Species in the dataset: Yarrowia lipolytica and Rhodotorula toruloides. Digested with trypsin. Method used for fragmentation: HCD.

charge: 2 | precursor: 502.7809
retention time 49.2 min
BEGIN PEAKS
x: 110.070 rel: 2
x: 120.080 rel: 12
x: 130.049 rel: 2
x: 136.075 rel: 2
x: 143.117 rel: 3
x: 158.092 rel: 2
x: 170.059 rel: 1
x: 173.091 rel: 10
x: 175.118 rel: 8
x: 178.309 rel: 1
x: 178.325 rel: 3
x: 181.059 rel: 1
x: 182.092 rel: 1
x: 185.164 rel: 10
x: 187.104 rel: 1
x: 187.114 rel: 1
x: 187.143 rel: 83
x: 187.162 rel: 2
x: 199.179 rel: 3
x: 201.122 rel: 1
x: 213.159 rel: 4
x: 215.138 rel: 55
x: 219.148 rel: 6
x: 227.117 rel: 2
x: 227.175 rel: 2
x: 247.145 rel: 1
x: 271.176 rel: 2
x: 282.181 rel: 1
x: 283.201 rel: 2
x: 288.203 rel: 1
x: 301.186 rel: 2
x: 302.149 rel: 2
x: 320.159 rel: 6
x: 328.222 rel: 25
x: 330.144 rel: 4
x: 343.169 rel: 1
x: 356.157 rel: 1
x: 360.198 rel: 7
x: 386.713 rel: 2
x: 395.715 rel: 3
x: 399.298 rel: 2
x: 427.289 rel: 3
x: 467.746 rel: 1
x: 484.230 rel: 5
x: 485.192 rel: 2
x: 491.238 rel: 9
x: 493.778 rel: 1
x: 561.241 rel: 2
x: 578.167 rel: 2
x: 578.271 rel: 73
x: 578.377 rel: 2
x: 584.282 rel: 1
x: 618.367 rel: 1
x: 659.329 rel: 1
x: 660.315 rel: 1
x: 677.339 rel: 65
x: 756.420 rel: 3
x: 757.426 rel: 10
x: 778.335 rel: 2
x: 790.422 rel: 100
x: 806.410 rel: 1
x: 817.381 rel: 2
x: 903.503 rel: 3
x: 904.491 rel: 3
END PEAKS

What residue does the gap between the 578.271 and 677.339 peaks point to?
Delta = 99.068; match: valine (V) (residue mass 99.068).

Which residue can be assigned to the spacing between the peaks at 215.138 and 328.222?
The residue mass of leucine or isoleucine (L/I) is 113.084, which matches the gap of 113.084.

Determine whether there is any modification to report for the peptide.
No reportable modification.

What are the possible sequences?
TLLVSMGQR [high]

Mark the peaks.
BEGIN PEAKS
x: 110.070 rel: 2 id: ?
x: 120.080 rel: 12 id: ?
x: 130.049 rel: 2 id: ?
x: 136.075 rel: 2 id: ?
x: 143.117 rel: 3 id: ?
x: 158.092 rel: 2 id: y1-NH3
x: 170.059 rel: 1 id: ?
x: 173.091 rel: 10 id: ?
x: 175.118 rel: 8 id: y1
x: 178.309 rel: 1 id: ?
x: 178.325 rel: 3 id: ?
x: 181.059 rel: 1 id: ?
x: 182.092 rel: 1 id: ?
x: 185.164 rel: 10 id: int(LV-CO)
x: 187.104 rel: 1 id: ?
x: 187.114 rel: 1 id: ?
x: 187.143 rel: 83 id: a2
x: 187.162 rel: 2 id: ?
x: 199.179 rel: 3 id: int(LL-CO)
x: 201.122 rel: 1 id: ?
x: 213.159 rel: 4 id: int(LV)
x: 215.138 rel: 55 id: b2
x: 219.148 rel: 6 id: ?
x: 227.117 rel: 2 id: ?
x: 227.175 rel: 2 id: int(LL)
x: 247.145 rel: 1 id: ?
x: 271.176 rel: 2 id: ?
x: 282.181 rel: 1 id: ?
x: 283.201 rel: 2 id: ?
x: 288.203 rel: 1 id: ?
x: 301.186 rel: 2 id: ?
x: 302.149 rel: 2 id: ?
x: 320.159 rel: 6 id: ?
x: 328.222 rel: 25 id: b3
x: 330.144 rel: 4 id: ?
x: 343.169 rel: 1 id: y3-NH3
x: 356.157 rel: 1 id: ?
x: 360.198 rel: 7 id: y3
x: 386.713 rel: 2 id: y7-H2O 2+
x: 395.715 rel: 3 id: y7 2+
x: 399.298 rel: 2 id: a4
x: 427.289 rel: 3 id: b4
x: 467.746 rel: 1 id: ?
x: 484.230 rel: 5 id: ?
x: 485.192 rel: 2 id: ?
x: 491.238 rel: 9 id: y4
x: 493.778 rel: 1 id: precursor-H2O 2+
x: 561.241 rel: 2 id: y5-NH3
x: 578.167 rel: 2 id: ?
x: 578.271 rel: 73 id: y5
x: 578.377 rel: 2 id: ?
x: 584.282 rel: 1 id: ?
x: 618.367 rel: 1 id: ?
x: 659.329 rel: 1 id: y6-H2O
x: 660.315 rel: 1 id: y6-NH3
x: 677.339 rel: 65 id: y6
x: 756.420 rel: 3 id: ?
x: 757.426 rel: 10 id: ?
x: 778.335 rel: 2 id: ?
x: 790.422 rel: 100 id: y7
x: 806.410 rel: 1 id: ?
x: 817.381 rel: 2 id: ?
x: 903.503 rel: 3 id: y8
x: 904.491 rel: 3 id: ?
END PEAKS

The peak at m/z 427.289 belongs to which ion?
The ion at m/z 427.289 is b4, corresponding to the first 4 residues (TLLV), charge 1+.

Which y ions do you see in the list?
y1, y3, y4, y5, y6, y7 and y8.

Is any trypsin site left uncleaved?
The peptide contains none.

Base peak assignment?
The signal at m/z 790.422 is annotated y7: the last 7 residues (LVSMGQR), charge 1+.